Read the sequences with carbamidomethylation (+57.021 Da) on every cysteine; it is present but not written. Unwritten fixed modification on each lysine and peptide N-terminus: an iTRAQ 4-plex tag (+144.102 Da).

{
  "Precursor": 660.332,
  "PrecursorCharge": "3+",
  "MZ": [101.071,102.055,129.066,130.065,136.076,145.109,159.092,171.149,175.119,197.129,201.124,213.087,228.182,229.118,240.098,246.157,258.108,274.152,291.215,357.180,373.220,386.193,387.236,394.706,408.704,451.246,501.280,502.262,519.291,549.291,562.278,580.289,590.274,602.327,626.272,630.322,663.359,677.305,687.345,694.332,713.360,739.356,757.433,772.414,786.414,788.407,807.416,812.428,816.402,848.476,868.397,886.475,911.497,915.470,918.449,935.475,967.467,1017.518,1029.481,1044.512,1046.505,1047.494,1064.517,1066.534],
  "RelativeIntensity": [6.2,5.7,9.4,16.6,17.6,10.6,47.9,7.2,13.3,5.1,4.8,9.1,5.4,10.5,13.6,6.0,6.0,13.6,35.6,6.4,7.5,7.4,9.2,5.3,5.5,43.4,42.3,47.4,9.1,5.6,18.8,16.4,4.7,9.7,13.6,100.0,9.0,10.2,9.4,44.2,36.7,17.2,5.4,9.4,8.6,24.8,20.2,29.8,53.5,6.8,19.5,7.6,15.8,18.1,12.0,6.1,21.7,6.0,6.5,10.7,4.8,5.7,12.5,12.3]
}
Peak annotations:
- b4, 630.322
- b5, 816.402
- imm. W, 159.092
- b3, 502.262
- y4, 694.332
- y2, 451.246
- y1, 291.215
- a5, 788.407
- y5, 807.416
- y3-H2O, 562.278
- b6, 915.470
- y3, 580.289
- internal EQ-H2O, 240.098
- b1, 274.152
- y7, 1064.517
- y6-NH3, 918.449
- b7, 1044.512
- whole tag, 145.109
- internal LD, 229.118
- y4-NH3, 677.305
- a4, 602.327
- b2, 387.236
- internal LDQ, 357.180
- imm. Q, 101.071
- y6, 935.475
- internal EQ, 258.108
- a1, 246.157
- imm. E, 102.055
- y7-NH3, 1047.494
- internal LD-CO, 201.124
- y7-H2O, 1046.505
Best hit: ELDQWVEQLNECK
Probability correct: 99%
Chemical formula: C80[13C]6H135N21[15N]2O28S | Theoretical neutral mass: 1977.9710 Da | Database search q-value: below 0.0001 | Neutral mass: 1977.974 Da

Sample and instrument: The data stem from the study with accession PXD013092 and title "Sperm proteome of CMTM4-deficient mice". The sample was prepared from Mus musculus. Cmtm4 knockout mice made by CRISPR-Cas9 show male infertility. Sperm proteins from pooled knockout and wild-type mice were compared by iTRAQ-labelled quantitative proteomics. Sample conditions: material: sperm; itraq mix: Cmtm4 knockout and wild type. Cleavage enzyme: trypsin. MS used: Q Exactive.